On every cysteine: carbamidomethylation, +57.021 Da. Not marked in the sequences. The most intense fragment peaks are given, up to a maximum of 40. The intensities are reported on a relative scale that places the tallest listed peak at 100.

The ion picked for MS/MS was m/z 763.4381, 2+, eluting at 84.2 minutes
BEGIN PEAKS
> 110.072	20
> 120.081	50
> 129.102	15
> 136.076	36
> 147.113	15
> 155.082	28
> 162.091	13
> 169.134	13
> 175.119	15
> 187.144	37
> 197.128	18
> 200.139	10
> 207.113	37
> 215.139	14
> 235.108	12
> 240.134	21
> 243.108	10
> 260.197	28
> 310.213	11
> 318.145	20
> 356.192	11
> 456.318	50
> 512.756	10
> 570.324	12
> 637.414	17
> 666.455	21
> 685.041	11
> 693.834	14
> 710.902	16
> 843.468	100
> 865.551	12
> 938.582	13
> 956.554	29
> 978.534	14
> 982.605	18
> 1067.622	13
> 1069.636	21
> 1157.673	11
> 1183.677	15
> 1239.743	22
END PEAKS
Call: TLQNLLPNASLSVR
Est. probability: 90%
Mods: none | Chemical formula: C66H116N20O21 | Calculated monoisotopic mass: 1524.8624 Da | Precursor mass error: -0.5 ppm | Matched intensity: 32% | Bonds covered: 6 of 13 | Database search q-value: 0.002 | Organism: Phaffia rhodozyma | Precursor neutral mass: 1524.862 Da | Order not fixed by the main ion series: T1-L2, P7-V13
Fragment annotation:
175.119,y1
187.144,a2
197.128,b2-H2O
215.139,b2
356.192,internal LQN
570.324,b5
843.468,y8
956.554,y9
1069.636,y10
1183.677,y11

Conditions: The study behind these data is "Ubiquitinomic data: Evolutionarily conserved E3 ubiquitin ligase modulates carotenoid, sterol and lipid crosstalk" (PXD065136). The sample material stems from Phaffia rhodozyma. Cleavage enzyme: trypsin. Instrument = Q Exactive HF-X; fragmentation = HCD.